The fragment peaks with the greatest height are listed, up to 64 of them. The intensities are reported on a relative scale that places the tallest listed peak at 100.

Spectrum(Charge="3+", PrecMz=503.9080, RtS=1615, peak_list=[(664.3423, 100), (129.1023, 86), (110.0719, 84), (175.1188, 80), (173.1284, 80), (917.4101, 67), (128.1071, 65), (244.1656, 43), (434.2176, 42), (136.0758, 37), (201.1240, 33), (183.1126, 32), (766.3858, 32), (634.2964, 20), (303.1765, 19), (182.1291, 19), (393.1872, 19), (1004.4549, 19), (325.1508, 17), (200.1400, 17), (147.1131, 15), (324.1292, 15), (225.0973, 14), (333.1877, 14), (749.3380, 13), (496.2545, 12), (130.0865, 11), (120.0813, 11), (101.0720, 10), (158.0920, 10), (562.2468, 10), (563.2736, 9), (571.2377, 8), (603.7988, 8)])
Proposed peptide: VTPAHSPADAEMGAR, probability 0.99
Modifications: none | Molecular formula: C62H100N20O22S | Precursor error: -1.3 ppm | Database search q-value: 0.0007 | Observed mass: 1508.702 Da
Annotated peaks:
y1	175.12
y3	303.18
y4	434.22
y6	634.30
y7	749.34
y9	917.41
y10	1004.45
b2	201.12
y1-17	158.09
y11-18^2	562.25
b2-18	183.11
a2	173.13
HS internal	225.10
PAHS internal	393.19
immonium H	110.07

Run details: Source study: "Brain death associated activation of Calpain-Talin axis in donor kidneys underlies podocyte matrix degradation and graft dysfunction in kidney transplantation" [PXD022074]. Organism(s): Homo sapiens. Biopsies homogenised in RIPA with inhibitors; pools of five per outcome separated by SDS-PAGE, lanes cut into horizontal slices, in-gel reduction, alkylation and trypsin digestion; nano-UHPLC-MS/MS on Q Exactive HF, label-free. The digestion used trypsin. Spectrometer: Q Exactive HF.